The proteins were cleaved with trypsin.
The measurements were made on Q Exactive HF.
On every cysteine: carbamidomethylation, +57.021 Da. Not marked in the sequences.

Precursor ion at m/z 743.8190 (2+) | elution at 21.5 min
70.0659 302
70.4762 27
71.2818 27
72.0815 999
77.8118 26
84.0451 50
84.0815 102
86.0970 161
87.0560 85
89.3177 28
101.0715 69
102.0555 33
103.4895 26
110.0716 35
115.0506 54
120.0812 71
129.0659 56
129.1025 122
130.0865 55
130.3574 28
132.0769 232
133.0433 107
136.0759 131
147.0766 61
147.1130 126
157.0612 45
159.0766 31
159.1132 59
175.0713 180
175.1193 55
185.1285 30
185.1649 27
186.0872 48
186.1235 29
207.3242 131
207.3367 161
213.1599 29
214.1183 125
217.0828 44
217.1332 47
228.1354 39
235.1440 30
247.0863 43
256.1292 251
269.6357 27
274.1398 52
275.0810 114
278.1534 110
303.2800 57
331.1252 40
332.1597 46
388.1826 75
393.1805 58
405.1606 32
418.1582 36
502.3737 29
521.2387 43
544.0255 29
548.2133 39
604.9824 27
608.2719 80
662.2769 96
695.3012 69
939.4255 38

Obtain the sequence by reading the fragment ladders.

Precursor m/z 743.8190 at 2+ works out to 1485.623 Da neutral mass.

The y-ion series, read from the C-terminus, with a start of 19.018 (water plus a proton):
y1 147.1130: +128.0952 = K
y2 278.1534: +131.0404 = M
y3 393.1805: +115.0271 = D
y4 521.2387: +128.0582 = Q
y5 608.2719: +87.0332 = S
y6 695.3012: +87.0293 = S
y8 939.4255: +244.1243 = possibly F + P, or L/I + M (order not shown)
Mass difference, last y ion to MH+: 547.21 = residues not identified by this step

Series: b; read from: N-terminus; start: a proton (1.007):
b2 175.0713: +174.0640 = possibly S + S
b3 274.1398: +99.0685 = V
b4 388.1826: +114.0428 = N
b5 548.2133: +160.0307 = C(+57.02)

Partial sequence: <174.0640>VNC<244.1243>SSQDMK.

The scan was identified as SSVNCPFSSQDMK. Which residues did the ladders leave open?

174.0640 = SS (calculated 174.064)
244.1243 = PF (calculated 244.121)
The peptide's calculated mass is 1485.623 Da.

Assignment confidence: 99%
Peak annotations: 72.0815 immonium V, 70.0659 immonium P, 256.1292 b3-H2O, 175.0713 b2, 147.1130 y1, 214.1183 internal VN, 129.1025 y1-H2O, 275.0810 internal NC, 278.1534 y2, 133.0433 immonium C(cam), 84.0815 immonium K-NH3, 662.2769 internal PFSSQD, 87.0560 immonium N, 608.2719 y5, 388.1826 b4, 120.0812 immonium F, 695.3012 y6, 101.0715 immonium Q, 147.0766 a2, 393.1805 y3, 130.0865 y1-NH3, 274.1398 b3, 84.0451 immonium Q-NH3, 332.1597 internal PFS, 157.0612 b2-H2O, 521.2387 y4, 247.0863 internal NC-CO, 331.1252 internal SQD, 548.2133 b5, 939.4255 y8, 418.1582 internal SSQD, 405.1606 internal CPF, 186.1235 internal VN-CO